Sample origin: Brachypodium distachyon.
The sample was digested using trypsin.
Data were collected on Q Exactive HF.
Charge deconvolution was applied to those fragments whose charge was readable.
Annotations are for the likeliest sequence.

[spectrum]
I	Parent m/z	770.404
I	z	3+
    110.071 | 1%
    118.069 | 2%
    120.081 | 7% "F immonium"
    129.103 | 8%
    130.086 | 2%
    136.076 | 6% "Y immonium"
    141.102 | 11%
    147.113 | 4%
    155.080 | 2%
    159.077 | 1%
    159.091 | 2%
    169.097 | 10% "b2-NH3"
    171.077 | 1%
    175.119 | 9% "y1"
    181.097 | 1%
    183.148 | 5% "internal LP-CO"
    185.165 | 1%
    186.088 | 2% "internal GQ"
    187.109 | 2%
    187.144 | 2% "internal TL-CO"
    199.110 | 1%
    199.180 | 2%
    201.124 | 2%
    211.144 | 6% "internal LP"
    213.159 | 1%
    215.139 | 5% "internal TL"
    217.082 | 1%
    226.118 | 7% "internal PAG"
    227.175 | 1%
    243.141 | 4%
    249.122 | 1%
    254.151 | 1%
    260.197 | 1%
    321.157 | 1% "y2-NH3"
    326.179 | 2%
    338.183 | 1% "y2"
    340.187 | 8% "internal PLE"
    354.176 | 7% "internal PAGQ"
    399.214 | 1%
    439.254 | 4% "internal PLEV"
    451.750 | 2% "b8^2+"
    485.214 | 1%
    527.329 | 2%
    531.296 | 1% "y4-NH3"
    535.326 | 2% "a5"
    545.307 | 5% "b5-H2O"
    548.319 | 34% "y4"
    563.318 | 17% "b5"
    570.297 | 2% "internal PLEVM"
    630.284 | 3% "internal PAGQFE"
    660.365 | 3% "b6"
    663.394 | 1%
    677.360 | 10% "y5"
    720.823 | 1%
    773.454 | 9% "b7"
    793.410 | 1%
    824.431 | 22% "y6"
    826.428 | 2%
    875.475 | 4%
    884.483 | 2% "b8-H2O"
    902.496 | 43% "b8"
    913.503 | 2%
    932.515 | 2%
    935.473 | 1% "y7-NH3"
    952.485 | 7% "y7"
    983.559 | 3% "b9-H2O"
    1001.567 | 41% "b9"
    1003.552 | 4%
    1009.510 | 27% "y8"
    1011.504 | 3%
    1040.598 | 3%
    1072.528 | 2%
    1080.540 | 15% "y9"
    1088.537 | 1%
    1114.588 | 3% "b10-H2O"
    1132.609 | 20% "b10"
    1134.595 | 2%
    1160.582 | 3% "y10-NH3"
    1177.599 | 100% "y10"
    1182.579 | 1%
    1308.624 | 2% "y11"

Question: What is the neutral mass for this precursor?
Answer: The value is 2308.190 Da, the product of (m/z − 1.00728) and 3.

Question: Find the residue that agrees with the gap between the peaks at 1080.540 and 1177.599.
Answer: Taking the difference yields 97.059, in agreement with proline (P), residue mass 97.053.

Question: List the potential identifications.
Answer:
#1 KGYTLPLEVMPAGQFEPLYR - near certain

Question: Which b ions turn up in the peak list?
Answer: b5, b6, b7, b8, b9 and b10.

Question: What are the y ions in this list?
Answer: y1, y2, y4, y5, y6, y7, y8, y9, y10 and y11.

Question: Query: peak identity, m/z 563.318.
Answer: Assignment for m/z 563.318: b5, i.e. the first 5 residues (KGYTL), charge 1+.

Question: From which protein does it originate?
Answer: PPIase cyclophilin-type domain-containing protein (LOC100830703, I1GTD6), residues 319 to 338.